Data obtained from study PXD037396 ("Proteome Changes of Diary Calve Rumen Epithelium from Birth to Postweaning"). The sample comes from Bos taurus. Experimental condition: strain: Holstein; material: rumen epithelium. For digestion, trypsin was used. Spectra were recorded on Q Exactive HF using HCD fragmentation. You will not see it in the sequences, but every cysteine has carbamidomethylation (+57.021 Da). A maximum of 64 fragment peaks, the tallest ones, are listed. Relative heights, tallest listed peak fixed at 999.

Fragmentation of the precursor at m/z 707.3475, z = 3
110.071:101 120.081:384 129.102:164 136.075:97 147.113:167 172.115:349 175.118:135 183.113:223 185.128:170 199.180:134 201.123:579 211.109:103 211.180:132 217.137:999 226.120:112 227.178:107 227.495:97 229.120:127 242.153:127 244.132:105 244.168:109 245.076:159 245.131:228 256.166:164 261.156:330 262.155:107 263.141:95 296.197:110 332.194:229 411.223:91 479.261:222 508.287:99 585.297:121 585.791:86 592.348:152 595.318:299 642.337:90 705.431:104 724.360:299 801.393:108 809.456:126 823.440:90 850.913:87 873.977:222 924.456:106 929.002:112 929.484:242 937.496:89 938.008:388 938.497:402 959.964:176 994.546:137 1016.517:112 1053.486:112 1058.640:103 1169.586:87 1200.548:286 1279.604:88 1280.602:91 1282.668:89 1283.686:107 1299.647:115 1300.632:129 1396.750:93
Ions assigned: 110.071: immonium H; 120.081: immonium F; 175.118: y1; 201.123: a2; 211.109: b2-H2O; 229.120: b2; 262.155: y2; 508.287: y4; 595.318: y5; 724.360: y6; 823.440: y7; 1053.486: y9; 1200.548: y10; 1279.604: b11-H2O; 1280.602: b11-NH3; 1299.647: y11
Candidates:
1. EVDILNHVFDDVESFVSR	99%
PTMs: none | Molecular formula: C94H142N24O32 | Calculated monoisotopic mass: 2119.0222 Da | Precursor error: -0.7 ppm | Matched intensity: 27% | Source protein: EPS8 like 1 (EPS8L1, A0ABI0P7P4) | Location: 319-336 | Precursor neutral mass: 2119.021 Da